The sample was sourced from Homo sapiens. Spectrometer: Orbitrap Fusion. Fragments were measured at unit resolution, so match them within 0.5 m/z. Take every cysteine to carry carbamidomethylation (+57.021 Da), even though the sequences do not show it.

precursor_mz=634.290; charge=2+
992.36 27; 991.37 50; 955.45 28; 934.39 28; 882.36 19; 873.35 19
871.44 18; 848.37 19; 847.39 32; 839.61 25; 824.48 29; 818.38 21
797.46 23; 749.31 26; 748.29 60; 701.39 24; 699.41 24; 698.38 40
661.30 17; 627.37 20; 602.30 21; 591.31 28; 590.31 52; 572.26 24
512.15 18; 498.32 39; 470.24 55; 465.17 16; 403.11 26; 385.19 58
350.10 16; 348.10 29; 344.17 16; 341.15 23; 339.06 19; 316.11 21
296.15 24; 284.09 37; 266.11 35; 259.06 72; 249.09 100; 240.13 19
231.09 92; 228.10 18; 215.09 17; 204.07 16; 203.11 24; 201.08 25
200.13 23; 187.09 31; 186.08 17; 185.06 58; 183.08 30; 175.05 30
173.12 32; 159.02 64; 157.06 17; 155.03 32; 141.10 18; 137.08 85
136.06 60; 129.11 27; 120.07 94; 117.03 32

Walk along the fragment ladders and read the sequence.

At charge 2+, a precursor m/z of 634.290 gives a neutral mass of 1266.565 Da.

y ions, from the C-terminus, starting at water plus a proton (19.018):
y 155.03: +136.01 = residues left unassigned
y 284.09: +129.06 = E
y 470.24: +186.15 = W
y 748.29: +278.05 = a gap consistent with D + Y, or F + M, or M + M(+15.99)
y 847.39: +99.10 = V
y 934.39: +87.00 = S
y 991.37: +56.98 = G
Last y -> MH+ (whole peptide): 276.20 = a gap consistent with E + F, or E + M(+15.99), or L/I + Y

Combined: (276.20 Da)GSV(278.05 Da)WE(136.01 Da). These steps give only the mass of each gap.

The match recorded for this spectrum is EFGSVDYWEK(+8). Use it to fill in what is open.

EF weighs 276.111, for the gap of 276.20.
DY weighs 278.090, for the gap of 278.05.
K(+8) weighs 136.109, for the gap of 136.01.
The peptide's calculated mass is 1266.565 Da.

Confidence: 99%
Matched peaks: 120.07 immonium F, 136.06 immonium Y, 137.08 y1-H2O+, 155.03 y1+, 159.02 immonium W, 249.09 a2+, 259.06 b2-H2O+, 284.09 y2+, 316.11 b3-H2O+, 403.11 b4-H2O+, 470.24 y3+, 748.29 y5+, 749.31 y5+ 13C, 847.39 y6+, 848.37 y6+ 13C, 934.39 y7+, 991.37 y8+, 992.36 y8+ 13C